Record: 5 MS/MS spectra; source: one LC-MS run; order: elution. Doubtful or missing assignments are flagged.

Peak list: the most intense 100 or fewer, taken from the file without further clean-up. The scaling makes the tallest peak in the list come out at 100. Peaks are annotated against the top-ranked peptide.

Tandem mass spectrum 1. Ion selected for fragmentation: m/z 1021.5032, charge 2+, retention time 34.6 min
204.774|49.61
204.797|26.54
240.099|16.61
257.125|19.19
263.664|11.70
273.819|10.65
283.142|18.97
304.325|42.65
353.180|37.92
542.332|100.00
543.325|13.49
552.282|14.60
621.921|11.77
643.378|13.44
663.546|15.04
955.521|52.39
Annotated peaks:
542.332,y5
643.378,y6 +T
955.521,y9 +PSQ
257.125,b2 +QQ
240.099,b2-NH3
353.180,b3-NH3
552.282,b5-NH3
283.142,int PGQ
Hits:
1. QQLAQQM(ox)ENPSQTPGQIK (60%)
2. something unlisted (40%)

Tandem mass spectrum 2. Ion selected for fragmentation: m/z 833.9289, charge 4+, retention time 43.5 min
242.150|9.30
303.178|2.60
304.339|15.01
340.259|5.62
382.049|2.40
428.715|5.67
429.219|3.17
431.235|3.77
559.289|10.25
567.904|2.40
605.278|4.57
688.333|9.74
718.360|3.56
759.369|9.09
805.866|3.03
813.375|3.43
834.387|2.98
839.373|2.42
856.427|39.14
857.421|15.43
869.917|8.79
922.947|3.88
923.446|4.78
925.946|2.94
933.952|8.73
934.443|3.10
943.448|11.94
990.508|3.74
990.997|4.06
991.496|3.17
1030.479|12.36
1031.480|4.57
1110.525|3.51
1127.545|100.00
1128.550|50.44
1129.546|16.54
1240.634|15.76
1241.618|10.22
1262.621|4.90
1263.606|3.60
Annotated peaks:
303.178,y2 +QR
431.235,y3 +Q
559.289,y4 +Q
688.333,y5 +E
759.369,y6 +A
856.427,y7 +P
428.715,y7²⁺
943.448,y8 +S
1030.479,y9 +S
1127.545,y10 +P
1240.634,y11 +L
922.947,y16²⁺
340.259,b3 +ILL
1110.525,y10-NH3
242.150,int LQ
605.278,int PQNHQ
718.360,int PQNHQL
429.219,y7²⁺ M+1
923.446,y16²⁺ M+1
1031.480,y9 M+1
1128.550,y10 M+1
1129.546,y10 M+2
Hits:
1. ILLQQQLNEHRDPQNHQLPSSPAEQQQR (90%)
Formula: C140H226N48O47; Monoisotopic mass: 3331.6770 Da; Backbone bonds with an ion: 12 of 27; Order not fixed by the main ion series: Q4-D12, P13-Q17, Q27-R28

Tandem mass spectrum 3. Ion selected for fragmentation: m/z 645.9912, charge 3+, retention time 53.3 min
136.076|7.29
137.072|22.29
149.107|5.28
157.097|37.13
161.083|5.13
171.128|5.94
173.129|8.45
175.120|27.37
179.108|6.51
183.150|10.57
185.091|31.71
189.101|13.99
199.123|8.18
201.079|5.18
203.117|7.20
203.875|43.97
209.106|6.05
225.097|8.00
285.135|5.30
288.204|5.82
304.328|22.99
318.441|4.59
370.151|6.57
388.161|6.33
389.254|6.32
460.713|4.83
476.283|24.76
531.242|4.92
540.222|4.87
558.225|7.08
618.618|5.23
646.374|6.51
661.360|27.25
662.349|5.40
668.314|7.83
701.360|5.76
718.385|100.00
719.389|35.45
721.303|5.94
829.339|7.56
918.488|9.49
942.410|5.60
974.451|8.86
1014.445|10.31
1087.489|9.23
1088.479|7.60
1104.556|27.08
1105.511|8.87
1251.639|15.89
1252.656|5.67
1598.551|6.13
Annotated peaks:
175.120,y1 +R
288.204,y2 +I
389.254,y3 +T
476.283,y4 +S
661.360,y6 +GQ
718.385,y7 +G
918.488,y9 +SI
1104.556,y11 +GE
1251.639,y12 +F
185.091,b2 +SP
1105.511,b10
701.360,y7-NH3
1087.489,b10-H2O
157.097,a2
225.097,int SH
285.135,int HF
370.151,int YSH-H2O
388.161,int YSH
136.076,imm Y
719.389,y7 M+1
Hits:
1. SPIYSHFGESIGGQSTIR (99%)
Formula: C85H130N24O28; Monoisotopic mass: 1934.9486 Da; Backbone bonds with an ion: 11 of 17; Order not fixed by the main ion series: S1-P2, I3-H6, G8-E9, G13-Q14

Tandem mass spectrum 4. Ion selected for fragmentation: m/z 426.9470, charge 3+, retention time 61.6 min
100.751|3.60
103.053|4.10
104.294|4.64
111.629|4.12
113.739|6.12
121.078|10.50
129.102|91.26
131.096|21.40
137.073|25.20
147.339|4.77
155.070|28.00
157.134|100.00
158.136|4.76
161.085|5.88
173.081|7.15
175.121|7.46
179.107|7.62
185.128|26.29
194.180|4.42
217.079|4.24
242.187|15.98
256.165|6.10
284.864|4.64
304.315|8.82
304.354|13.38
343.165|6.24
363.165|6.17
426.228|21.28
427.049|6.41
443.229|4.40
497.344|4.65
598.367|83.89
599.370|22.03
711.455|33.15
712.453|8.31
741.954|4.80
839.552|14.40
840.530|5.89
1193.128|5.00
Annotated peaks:
175.121,y1 +R
598.367,y5
711.455,y6 +L
839.552,y7 +K
185.128,b2 +AI
256.165,b3 +A
157.134,a2
242.187,int LK
158.136,a2 M+1
599.370,y5 M+1
712.453,y6 M+1
Hits:
1. AIAALKLPVNIR (99%)
Formula: C59H107N17O14; Monoisotopic mass: 1277.8183 Da; Backbone bonds with an ion: 6 of 11; Order not fixed by the main ion series: A1-I2, A4-L5, P8-I11

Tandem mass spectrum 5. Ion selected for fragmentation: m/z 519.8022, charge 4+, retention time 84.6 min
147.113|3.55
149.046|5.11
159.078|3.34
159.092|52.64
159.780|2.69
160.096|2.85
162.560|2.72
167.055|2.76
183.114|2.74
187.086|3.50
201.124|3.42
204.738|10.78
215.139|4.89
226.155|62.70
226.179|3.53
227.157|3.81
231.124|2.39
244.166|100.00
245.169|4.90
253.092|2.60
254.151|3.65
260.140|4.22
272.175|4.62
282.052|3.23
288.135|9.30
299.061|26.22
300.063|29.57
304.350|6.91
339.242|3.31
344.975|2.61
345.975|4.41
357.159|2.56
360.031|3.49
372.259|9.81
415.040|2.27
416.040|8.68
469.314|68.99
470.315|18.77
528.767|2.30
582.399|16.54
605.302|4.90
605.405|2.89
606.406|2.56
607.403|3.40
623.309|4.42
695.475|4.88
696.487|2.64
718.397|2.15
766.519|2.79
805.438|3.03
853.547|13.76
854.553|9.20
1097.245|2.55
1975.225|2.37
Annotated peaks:
147.113,y1 +K
244.166,y2 +P
372.259,y3 +K
469.314,y4 +P
582.399,y5 +L
695.475,y6 +L
766.519,y7 +A
853.547,y8 +S
623.309,b5
226.155,y2-H2O
605.302,b5-H2O
718.397,b6-H2O
215.139,a2
159.078,int SA
183.114,int IS-H2O
201.124,int IS
253.092,int HD
260.140,int TW-CO
288.135,int TW
339.242,int LPK
159.092,imm W
160.096,imm W M+1
227.157,y2-H2O M+1
245.169,y2 M+1
470.315,y4 M+1
854.553,y8 M+1
Hits:
1. ELKHDISTWISALLPKPK (99%)
Formula: C97H158N24O26; Monoisotopic mass: 2075.1779 Da; Backbone bonds with an ion: 9 of 17; Order not fixed by the main ion series: E1-D5, I6-I10

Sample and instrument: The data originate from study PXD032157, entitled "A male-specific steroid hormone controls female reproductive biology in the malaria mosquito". Derived from Anopheles gambiae str. PEST. The study asks which steroid hormones control female post-mating biology in Anopheles gambiae and identifies a male-specific ecdysteroid (3D20E) and its activating phosphatase. For proteomics, 15N-labelled virgin females were mated to unlabelled males, and female atria were collected at 3, 12 and 24 hours post-mating, alongside virgin atria and virgin male accessory glands, to identify male ejaculate proteins. Soluble (supernatant) and insoluble (pellet) fractions were analysed separately. The sample: material: female atrium (lower reproductive tract); treatment: mated to unlabelled male; time: 24 hours post-mating; extract: pellet (insoluble fraction). Enzyme: trypsin. Spectra were recorded on Q Exactive HF using HCD fragmentation.